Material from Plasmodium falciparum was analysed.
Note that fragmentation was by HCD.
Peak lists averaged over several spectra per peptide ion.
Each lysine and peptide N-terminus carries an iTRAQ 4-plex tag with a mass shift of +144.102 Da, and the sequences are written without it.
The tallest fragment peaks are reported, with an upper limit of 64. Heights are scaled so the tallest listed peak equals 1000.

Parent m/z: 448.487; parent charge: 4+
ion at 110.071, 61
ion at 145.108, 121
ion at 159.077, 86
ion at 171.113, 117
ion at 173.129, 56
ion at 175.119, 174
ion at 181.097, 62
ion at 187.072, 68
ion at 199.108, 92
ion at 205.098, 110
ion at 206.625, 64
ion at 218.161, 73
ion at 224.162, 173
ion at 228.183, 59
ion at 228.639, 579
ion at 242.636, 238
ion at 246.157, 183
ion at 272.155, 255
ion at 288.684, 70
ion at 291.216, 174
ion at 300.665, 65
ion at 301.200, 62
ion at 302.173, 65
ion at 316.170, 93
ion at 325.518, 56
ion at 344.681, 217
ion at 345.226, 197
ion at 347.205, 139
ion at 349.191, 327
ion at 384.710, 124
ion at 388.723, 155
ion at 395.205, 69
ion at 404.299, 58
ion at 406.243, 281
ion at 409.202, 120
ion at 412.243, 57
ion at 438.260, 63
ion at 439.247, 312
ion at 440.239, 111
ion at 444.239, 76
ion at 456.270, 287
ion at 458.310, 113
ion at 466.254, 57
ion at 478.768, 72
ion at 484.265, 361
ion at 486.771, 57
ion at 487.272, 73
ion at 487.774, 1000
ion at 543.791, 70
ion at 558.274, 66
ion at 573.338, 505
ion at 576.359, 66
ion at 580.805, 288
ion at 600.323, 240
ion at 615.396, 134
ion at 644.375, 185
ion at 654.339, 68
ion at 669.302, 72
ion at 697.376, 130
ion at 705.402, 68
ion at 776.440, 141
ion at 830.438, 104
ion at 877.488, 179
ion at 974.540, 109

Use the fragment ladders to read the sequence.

A precursor at m/z 448.487 with charge 4+ means a neutral mass of 1789.919 Da.

y series, C-terminal end first, starting from the mass of water plus a proton (19.018):
y1 175.119: +156.101 = R
y3 576.359: +401.240 = tentatively E + K(+144.10), order unknown
y4 705.402: +129.043 = E
y5 776.440: +71.038 = A
y6 877.488: +101.048 = T
y7 974.540: +97.052 = P
From the last y ion to the intact peptide (MH+): 816.39 = a gap that this step does not resolve

The b series goes from the N-terminus, and its starting value is a proton (1.007):
b1 246.157: +245.150 = T with the terminal +144.10
b2 347.205: +101.048 = T
b3 484.265: +137.060 = H

From b 484.265, y 974.540 and the neutral mass: 333.13 = tentatively F + W, or M(+15.99) + W, order unknown

These singly charged ions give only part of the sequence: TTH[333.13 Da]PTAE[401.240 Da]R.

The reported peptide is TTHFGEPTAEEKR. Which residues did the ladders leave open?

- FGE: calculated 333.132, observed 333.13
- EK(+144.10): calculated 401.240, observed 401.240
Total: 1789.920 Da calculated, 1789.919 Da from the precursor.

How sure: 99%
What each peak is: y1 (175.12), y2^2 (224.16), y3 (576.36), y3^2 (288.68), y4 (705.40), y5 (776.44), y5^2 (388.72), y6 (877.49), y6^2 (439.25), y7 (974.54), y7^2 (487.77), y7^3 (325.52), y9^2 (580.81), y10^2 (654.34), b1 (246.16), b2 (347.21), b3 (484.27), b3^2 (242.64), b4^2 (316.17), b5^2 (344.68), b6^2 (409.20), y7-H2O^2 (478.77), b3-H2O (466.25), a1 (218.16), a3 (456.27), GE-CO internal (159.08), PT-CO internal (171.11), PT-H2O internal (181.10), GE internal (187.07), PT internal (199.11), FG internal (205.10), Imm-H (110.07), cleaved tag (145.11)